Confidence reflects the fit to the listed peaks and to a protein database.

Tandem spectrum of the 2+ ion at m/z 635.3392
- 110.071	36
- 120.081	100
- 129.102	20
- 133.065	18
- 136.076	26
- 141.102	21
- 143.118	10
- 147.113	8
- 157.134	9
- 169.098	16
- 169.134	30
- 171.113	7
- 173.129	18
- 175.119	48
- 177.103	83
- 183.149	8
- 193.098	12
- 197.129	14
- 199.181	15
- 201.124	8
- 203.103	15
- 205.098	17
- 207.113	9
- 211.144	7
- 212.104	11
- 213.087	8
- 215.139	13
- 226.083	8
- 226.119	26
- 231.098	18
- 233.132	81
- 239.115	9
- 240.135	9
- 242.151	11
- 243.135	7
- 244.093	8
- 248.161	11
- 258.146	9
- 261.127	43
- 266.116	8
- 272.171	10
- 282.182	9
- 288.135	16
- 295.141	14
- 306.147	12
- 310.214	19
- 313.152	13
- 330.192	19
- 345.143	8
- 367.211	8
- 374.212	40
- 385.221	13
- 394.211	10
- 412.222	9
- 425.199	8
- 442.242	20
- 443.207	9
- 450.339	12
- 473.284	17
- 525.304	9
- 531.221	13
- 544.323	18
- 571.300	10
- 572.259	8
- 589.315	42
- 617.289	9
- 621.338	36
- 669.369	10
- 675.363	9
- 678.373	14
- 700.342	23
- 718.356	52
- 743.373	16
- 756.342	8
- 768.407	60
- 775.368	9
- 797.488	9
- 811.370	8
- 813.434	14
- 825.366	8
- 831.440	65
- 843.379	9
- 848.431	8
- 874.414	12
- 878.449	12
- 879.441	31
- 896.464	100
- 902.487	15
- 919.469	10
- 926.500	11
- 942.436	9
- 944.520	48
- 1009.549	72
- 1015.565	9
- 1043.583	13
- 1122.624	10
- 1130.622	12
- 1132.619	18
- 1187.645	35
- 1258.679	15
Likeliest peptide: M[Oxidation]LIQFGFIER
Estimated confidence: very high
Molecular formula: C59H92N14O15S; Intensity explained: 33%; Backbone bonds with an ion: 6 of 9; Source protein: HTH-type transcriptional regulator MmpR5 (mmpR5, I6Y8F7)
Fragment annotation: 120.081: immonium F; 175.119: y1; 197.129: b2-CH4SO; 233.132: a2; 261.127: b2; 310.214: b3-CH4SO; 374.212: b3; 621.338: y5; 768.407: y6; 878.449: y7-H2O; 879.441: y7-NH3; 896.464: y7; 1009.549: y8; 1122.624: y9
Likely interfering peptide: GFTENPAGSVLIEFGHTK, charge 3, m/z 635.32; its peaks: 147.113: y1; 205.098: b2; 248.161: y2; 306.147: b3; 385.221: y3; 442.242: y4; 589.315: y5; 718.356: y6; 831.440: y7; 944.520: y8; 1130.622: y10; 1187.645: y11; 1258.679: y12

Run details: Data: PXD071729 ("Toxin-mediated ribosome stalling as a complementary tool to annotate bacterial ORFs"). The sample was sourced from Mycobacterium tuberculosis H37Rv. The enzyme used for digestion was trypsin. These spectra were measured on Orbitrap Eclipse.